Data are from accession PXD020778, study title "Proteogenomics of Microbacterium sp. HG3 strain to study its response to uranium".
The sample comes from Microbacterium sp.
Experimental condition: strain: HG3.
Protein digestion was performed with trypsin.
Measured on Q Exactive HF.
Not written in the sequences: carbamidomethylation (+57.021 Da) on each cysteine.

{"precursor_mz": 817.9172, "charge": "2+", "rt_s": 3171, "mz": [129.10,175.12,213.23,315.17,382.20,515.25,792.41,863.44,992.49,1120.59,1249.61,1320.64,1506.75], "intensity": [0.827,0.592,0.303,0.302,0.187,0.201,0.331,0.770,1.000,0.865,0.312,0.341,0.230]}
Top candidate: KADAEKEAMMLLER
Probability correct: 99%
Mods: none | Molecular formula: C68H119N19O23S2 | Precursor mass error: +1.9 ppm | Explained intensity: 79% | Neutral mass: 1633.820 Da
Annotation:
175.12,y1
315.17,b3
515.25,b5
792.41,y6
863.44,y7
992.49,y8
1120.59,y9
1249.61,y10
1320.64,y11
1506.75,y13